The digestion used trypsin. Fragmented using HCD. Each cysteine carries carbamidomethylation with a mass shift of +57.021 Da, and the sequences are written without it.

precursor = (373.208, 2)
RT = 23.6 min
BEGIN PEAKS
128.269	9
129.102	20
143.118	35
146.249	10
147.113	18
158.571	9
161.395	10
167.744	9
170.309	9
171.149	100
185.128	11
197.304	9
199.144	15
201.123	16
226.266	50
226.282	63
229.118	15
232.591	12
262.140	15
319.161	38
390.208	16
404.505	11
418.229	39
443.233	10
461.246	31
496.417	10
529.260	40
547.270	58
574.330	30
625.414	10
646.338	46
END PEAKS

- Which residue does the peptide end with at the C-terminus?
  K = lysine.

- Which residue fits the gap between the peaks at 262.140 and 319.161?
  The residue mass of glycine (G) is 57.021, which matches the gap of 57.021.

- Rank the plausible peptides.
  VVEVGDK
Match probability: 99%

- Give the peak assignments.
  y1-H2O 129.10; y1 147.11; a2 171.15; b2 199.14; internal VE-CO 201.12; internal VE 229.12; y2 262.14; y3 319.16; y4 418.23; y5-H2O 529.26; y5 547.27; y6 646.34

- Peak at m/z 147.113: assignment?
  The peak at m/z 147.113 belongs to y1, i.e. the last residue (K), charge 1+.